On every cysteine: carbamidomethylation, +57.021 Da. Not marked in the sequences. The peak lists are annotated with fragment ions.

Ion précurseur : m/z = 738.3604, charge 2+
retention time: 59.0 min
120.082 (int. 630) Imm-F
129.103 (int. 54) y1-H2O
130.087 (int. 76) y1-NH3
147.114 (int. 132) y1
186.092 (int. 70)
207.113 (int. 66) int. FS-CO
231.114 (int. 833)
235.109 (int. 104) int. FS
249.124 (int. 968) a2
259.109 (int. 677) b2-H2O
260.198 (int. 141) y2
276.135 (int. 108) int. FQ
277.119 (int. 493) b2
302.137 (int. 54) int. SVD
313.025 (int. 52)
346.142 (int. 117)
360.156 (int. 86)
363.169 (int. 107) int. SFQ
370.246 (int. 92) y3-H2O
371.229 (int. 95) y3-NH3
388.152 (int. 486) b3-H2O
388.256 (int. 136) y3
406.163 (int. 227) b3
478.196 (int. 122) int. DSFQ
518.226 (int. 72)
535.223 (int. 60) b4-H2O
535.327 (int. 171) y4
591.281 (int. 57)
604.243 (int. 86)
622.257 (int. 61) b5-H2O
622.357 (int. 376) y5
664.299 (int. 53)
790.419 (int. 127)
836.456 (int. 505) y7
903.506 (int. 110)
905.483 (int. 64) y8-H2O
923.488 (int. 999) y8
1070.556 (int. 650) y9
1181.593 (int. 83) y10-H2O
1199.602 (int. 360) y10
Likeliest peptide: Q[+0.9840]FEFSVDSFQIK
Est. probability: 99%
Mods: deamidation on Q1; Mass error: +5.6 ppm; Explained intensity: 83%; Bonds covered: 9 of 11; Species: Homo sapiens; Residues the ladder does not order: Q1-F2, V6-D7

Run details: Sampled organism(s): Homo sapiens. enzyme=trypsin. Fragmented using HCD.